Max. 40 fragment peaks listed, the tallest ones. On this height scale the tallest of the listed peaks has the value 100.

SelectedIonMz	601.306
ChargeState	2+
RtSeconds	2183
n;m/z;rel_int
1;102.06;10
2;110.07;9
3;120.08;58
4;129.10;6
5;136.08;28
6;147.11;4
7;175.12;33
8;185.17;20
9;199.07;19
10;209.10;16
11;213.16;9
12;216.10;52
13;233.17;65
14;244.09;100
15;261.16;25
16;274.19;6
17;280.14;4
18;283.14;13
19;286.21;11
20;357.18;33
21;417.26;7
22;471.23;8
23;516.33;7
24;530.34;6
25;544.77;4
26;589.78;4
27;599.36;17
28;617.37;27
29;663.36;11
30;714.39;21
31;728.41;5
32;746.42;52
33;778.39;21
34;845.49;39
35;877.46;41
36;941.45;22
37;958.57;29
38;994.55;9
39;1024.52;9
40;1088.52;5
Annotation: y1 +R 175.12 | y2 +V 274.19 | y3 +K[GG] 516.33 | y4 +M[Oxidation] 663.36 | y5 +D 778.39 | y6 +Y 941.45 | y6^2 471.23 | y7 +F 1088.52 | y7^2 544.77 | b2 +IF 261.16 | y4-64 599.36 | y5-64 714.39 | y6-64 877.46 | y7-64 1024.52 | a2 233.17 | F immonium 120.08 | Y immonium 136.08
Proposed sequence: IFYDM[Oxidation]K[GG]VR (confidence 0.99)
Monoisotopic mass: 1200.5961 Da; Share of listed intensity explained: 44%; Bonds covered: 7 of 7; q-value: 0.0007; Source protein: Destrin (DSTN, P60981); Location: 14-21; Species: Homo sapiens; Residues the ladder does not order: none

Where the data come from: The sample under study is from Homo sapiens. Experimental condition: strain: U2OS; material: cells; treatment: MG132 (proteasome inhibitor); dose: 10 µM; time: 4 h; medium: DMEM with 10% fetal bovine serum; extract: diGly (K-ε-GG) antibody enrichment; fraction: pool P2. Protease for the digest: trypsin. Recorded with HCD fragmentation (instrument: Q Exactive).